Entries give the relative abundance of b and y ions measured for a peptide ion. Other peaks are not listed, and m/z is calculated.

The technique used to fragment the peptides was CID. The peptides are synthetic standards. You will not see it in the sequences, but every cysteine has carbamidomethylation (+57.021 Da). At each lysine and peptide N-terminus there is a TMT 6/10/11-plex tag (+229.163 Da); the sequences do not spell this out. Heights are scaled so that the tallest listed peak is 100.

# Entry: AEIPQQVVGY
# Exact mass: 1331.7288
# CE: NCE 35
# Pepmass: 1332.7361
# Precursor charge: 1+
Ion m/z	I(rel)	annotation
430.250	27	b2
543.334	62	b3
565.298	1	y5
640.387	2	b4
768.445	12	b5
790.409	30	y7
896.504	47	b6
903.493	5	y8
995.572	81	b7
1094.641	100	b8
1151.662	37	b9
//

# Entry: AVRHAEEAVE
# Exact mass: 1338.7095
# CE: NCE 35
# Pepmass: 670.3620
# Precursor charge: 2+
Ion m/z	I(rel)	annotation
247.129	1	y2
301.207	2	b1
382.740	4	b5^2+
400.276	2	b2
447.209	15	y4
511.783	44	b7^2+
547.301	100	b8^2+
556.377	6	b3
576.251	3	y5
596.835	83	b9^2+
647.288	3	y6
693.436	2	b4
764.473	1	b5
784.347	2	y7
893.515	2	b6
940.448	2	y8
1022.558	2	b7
1039.517	2	y9
1093.595	4	b8
1192.664	1	b9
//

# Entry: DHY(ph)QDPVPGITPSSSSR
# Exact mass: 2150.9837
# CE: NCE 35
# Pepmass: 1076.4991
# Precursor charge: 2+
Ion m/z	I(rel)	annotation
345.197	4	b1
482.256	2	b2
620.300	12	y6
631.276	1	b8^2+
650.331	1	y13^2+
659.787	1	b9^2+
721.348	11	y7
725.286	4	b3
815.379	2	b12^2+
834.432	2	y8
835.875	2	y15^2+
853.344	4	b4
891.453	2	y9
904.404	1	y16^2+
968.371	79	b5
988.506	52	y10
989.443	17	b16^2+
1164.492	29	b7
1184.627	100	y12
1299.654	3	y13
1318.567	1	b9
1431.651	6	b10
1670.742	1	y15
1807.801	6	y16
//

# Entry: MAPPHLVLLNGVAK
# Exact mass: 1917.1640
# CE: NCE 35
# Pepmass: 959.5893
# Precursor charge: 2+
Ion m/z	I(rel)	annotation
361.211	25	b1
376.276	13	y1
432.248	37	b2
447.313	20	y2
472.311	1	y7^2+
488.286	5	b7^2+
529.301	6	b3
544.828	11	b8^2+
546.381	6	y3
603.403	19	y4
626.353	1	b4
646.916	14	y10^2+
658.392	4	b10^2+
686.902	3	b11^2+
695.443	4	y11^2+
717.446	31	y5
736.436	3	b12^2+
743.969	100	y12^2+
763.412	19	b5
771.955	8	b13^2+
779.488	8	y13^2+
830.530	32	y6
876.496	18	b6
943.614	41	y7
975.565	14	b7
1042.682	34	y8
1088.649	14	b8
1155.766	15	y9
1201.733	12	b9
1292.825	11	y10
1315.776	11	b10
1372.797	3	b11
1389.878	16	y11
1471.866	6	b12
1486.931	54	y12
1542.903	10	b13
1557.968	10	y13
//

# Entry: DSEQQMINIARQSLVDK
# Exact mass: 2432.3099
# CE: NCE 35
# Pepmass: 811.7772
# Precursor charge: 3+
Ion m/z	I(rel)	annotation
345.197	8	b1
376.276	39	y1
432.229	4	b2
459.777	1	y6^2+
491.303	8	y2
537.827	3	y7^2+
561.272	9	b3
573.346	4	y8^2+
590.371	7	y3
629.888	3	y9^2+
686.909	17	y10^2+
689.330	9	b4
703.455	7	y4
743.451	5	y11^2+
758.393	13	b11^2+
790.487	33	y5
817.389	8	b5
822.422	2	b12^2+
865.938	5	b13^2+
873.001	5	y13^2+
918.546	5	y6
922.480	11	b14^2+
937.030	7	y14^2+
948.429	9	b6
972.015	7	b15^2+
1001.551	5	y15^2+
1029.528	100	b16^2+
1045.067	27	y16^2+
1061.513	8	b7
1074.647	1	y7
1145.684	1	y8
1175.556	5	b8
1288.641	4	b9
1359.678	2	b10
1372.811	1	y10
//

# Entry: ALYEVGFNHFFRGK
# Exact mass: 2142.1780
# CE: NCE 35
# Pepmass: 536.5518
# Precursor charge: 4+
Ion m/z	I(rel)	annotation
301.207	1	b1
340.870	3	y6^3+
368.737	4	y4^2+
378.884	3	y7^3+
414.291	10	b2
427.907	7	y8^3+
433.297	2	y2
442.271	10	y5^2+
446.914	30	y9^3+
479.937	50	y10^3+
510.801	16	y6^2+
522.951	12	y11^3+
567.822	24	y7^2+
570.970	2	b12^3+
577.355	14	b3
630.832	3	b9^2+
641.356	26	y8^2+
669.867	100	y9^2+
704.367	1	b10^2+
706.397	45	b4
719.401	27	y10^2+
783.923	4	y11^2+
805.466	6	b5
862.487	6	b6
//

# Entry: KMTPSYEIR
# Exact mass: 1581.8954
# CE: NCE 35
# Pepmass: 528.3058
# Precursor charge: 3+
Ion m/z	I(rel)	annotation
175.119	4	y1
288.203	32	y2
294.218	3	b1^2+
359.738	5	b2^2+
410.262	13	b3^2+
498.745	1	y8^2+
502.304	6	b5^2+
583.836	7	b6^2+
648.357	100	b7^2+
704.899	8	b8^2+
764.394	8	y6
819.516	1	b3
865.441	1	y7
996.482	1	y8
//

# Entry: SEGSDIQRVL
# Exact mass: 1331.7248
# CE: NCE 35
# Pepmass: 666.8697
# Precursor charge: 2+
Ion m/z	I(rel)	annotation
317.202	4	b1
387.271	2	y3
446.245	13	b2
503.266	3	b3
515.330	6	y4
551.788	42	b8^2+
590.298	4	b4
601.322	14	b9^2+
628.414	81	y5
705.325	100	b5
743.441	2	y6
818.409	17	b6
830.473	1	y7
887.495	16	y8
946.468	9	b7
1016.537	4	y9
//

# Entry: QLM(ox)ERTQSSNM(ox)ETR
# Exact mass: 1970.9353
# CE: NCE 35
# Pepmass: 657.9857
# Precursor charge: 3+
Ion m/z	I(rel)	annotation
276.167	71	y2
610.319	29	b8^2+
613.283	29	y10^2+
807.864	14	y13^2+
848.895	100	b12^2+
//

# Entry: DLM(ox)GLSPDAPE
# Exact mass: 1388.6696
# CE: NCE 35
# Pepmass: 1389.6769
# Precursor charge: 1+
Ion m/z	I(rel)	annotation
458.281	5	b2
528.230	2	y5
605.317	6	b3
615.262	1	y6
662.338	6	b4
775.422	25	b5
862.454	49	b6
959.507	1	b7
1045.487	2	y10
1074.534	100	b8
1145.571	71	b9
1242.624	4	b10
//

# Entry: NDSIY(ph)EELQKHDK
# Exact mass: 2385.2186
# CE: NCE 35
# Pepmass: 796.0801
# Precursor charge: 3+
Ion m/z	I(rel)	annotation
344.213	9	b1
376.276	59	y1
459.240	59	b2
491.303	13	y2
493.313	17	y4^2+
546.272	6	b3
557.343	6	y5^2+
613.885	21	y6^2+
628.362	26	y3
659.356	8	b4
678.406	13	y7^2+
742.927	15	y8^2+
864.442	8	y9^2+
879.939	27	b10^2+
902.386	4	b5
920.984	6	y10^2+
948.469	15	b11^2+
964.500	94	y11^2+
985.620	6	y4
1005.982	100	b12^2+
1022.014	13	y12^2+
1031.428	9	b6
1113.678	2	y5
1160.471	11	b7
1273.555	6	b8
1401.614	5	b9
//

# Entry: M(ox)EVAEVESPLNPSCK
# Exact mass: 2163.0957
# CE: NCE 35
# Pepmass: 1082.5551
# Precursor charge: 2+
Ion m/z	I(rel)	annotation
376.276	7	y1
377.206	3	b1
506.248	8	b2
536.306	10	y2
605.317	10	b3
623.338	4	y3
676.354	8	b4
720.391	100	y4
805.396	27	b5
834.434	29	y5
904.465	26	b6
947.518	6	y6
1033.507	44	b7
1044.571	80	y7
1120.539	29	b8
1131.603	70	y8
1260.646	47	y9
1330.676	9	b10
1359.714	30	y10
1444.719	31	b11
1488.757	16	y11
1541.772	1	b12
1559.794	19	y12
1628.804	2	b13
1658.862	9	y13
1787.905	4	y14
1788.835	4	b14
//

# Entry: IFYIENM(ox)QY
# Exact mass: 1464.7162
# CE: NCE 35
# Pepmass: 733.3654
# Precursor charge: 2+
Ion m/z	I(rel)	annotation
310.140	3	y2
343.254	23	b1
457.175	8	y3
490.323	8	b2
571.218	100	y4
653.386	15	b3
700.261	12	y5
766.470	28	b4
813.345	8	y6
895.513	46	b5
976.408	5	y7
1009.556	18	b6
1123.476	12	y8
1156.591	14	b7
1284.650	2	b8
//